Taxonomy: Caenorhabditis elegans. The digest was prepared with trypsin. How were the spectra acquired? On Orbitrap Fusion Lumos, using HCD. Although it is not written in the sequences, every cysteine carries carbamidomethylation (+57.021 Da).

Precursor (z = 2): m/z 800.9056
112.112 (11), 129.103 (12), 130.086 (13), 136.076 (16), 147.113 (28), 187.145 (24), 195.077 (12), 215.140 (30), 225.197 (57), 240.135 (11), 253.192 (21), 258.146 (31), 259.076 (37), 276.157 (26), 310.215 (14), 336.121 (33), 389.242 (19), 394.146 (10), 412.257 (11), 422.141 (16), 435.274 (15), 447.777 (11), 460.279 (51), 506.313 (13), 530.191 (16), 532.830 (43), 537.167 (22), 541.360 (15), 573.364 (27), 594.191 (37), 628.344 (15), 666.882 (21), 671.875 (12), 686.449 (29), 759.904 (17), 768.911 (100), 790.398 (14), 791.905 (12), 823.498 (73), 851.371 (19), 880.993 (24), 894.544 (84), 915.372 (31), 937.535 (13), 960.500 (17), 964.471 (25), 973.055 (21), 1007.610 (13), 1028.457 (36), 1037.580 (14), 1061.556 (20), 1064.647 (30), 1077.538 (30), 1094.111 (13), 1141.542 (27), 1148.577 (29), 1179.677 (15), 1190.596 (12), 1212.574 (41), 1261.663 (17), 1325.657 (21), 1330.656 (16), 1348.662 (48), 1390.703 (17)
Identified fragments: 129.103 (y1-H2O), 130.086 (y1-NH3), 136.076 (imm Y), 147.113 (y1), 195.077 (b2-CH4SO), 258.146 (y2-H2O), 259.076 (b2), 276.157 (y2), 336.121 (YDG internal), 389.242 (y3), 394.146 (a3), 412.257 (y7 2+), 422.141 (b3), 435.274 (IAHL internal), 447.777 (y8 2+), 460.279 (y4), 530.191 (b5-CH4SO), 532.830 (y10 2+), 537.167 (b4), 573.364 (y5), 594.191 (b5), 671.875 (y12 2+), 686.449 (y6), 768.911 (precursor-CH4SO 2+), 791.905 (precursor-H2O 2+), 851.371 (b8-CH4SO), 894.544 (y8), 915.372 (b8), 1028.457 (b9), 1064.647 (y10), 1077.538 (b10-CH4SO), 1141.542 (b10), 1148.577 (b11-CH4SO), 1179.677 (y11), 1212.574 (b11), 1261.663 (b12-CH4SO), 1325.657 (b12), 1390.703 (b13-CH4SO)
First choice: [-17.0265]-QM[+15.9949]YDGIAHLIALEK
Chance of being right: 99%
Modified residues: cyclisation to pyroglutamate on the N-terminus and oxidation on M2
Molecular formula: C72H113N17O22S
Precursor error: -0.0 ppm
Bonds covered: 12 of 13
Source protein: Probable arginine kinase F46H5.3 (F46H5.3, Q10454)
Organism: Caenorhabditis elegans
Observed mass: 1599.797 Da